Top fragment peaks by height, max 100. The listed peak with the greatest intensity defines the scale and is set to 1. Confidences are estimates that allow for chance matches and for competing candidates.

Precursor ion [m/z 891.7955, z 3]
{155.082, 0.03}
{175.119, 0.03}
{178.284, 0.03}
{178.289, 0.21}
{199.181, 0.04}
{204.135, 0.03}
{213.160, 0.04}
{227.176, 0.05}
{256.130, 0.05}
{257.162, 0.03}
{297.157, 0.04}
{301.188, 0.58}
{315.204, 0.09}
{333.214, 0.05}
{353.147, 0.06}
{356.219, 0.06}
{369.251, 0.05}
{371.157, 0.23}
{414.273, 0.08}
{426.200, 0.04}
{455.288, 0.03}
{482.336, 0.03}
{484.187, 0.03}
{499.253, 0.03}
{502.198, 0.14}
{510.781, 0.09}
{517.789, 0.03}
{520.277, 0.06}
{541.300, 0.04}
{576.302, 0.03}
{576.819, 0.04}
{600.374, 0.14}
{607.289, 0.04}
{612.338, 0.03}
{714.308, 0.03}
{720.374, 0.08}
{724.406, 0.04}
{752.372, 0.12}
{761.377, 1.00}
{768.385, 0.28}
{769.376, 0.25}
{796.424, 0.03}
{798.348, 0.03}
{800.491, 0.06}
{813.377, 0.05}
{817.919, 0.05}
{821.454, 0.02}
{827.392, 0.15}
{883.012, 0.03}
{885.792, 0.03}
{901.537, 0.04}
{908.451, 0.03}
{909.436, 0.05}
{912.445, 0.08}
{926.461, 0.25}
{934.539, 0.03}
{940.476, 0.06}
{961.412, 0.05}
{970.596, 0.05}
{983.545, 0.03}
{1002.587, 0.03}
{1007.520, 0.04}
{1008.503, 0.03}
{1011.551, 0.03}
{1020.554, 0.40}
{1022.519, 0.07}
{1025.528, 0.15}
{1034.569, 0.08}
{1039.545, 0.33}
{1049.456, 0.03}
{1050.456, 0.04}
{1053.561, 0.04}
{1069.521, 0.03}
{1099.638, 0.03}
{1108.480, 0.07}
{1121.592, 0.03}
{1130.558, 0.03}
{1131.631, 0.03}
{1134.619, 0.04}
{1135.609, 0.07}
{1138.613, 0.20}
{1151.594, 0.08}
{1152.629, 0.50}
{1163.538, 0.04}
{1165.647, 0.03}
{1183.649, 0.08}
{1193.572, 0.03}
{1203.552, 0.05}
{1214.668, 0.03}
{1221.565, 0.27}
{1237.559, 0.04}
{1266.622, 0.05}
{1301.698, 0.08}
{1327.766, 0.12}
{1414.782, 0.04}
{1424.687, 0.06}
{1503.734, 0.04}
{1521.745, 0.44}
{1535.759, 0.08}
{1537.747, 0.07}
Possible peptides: unassigned

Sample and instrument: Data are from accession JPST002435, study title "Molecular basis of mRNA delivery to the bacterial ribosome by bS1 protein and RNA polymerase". The sample under study is from Escherichia coli. Conditions of this sample: fraction: peptide SEC fraction 8. Peptides were produced with trypsin as the protease. The spectra come from Orbitrap Fusion Lumos, and fragmentation was by HCD.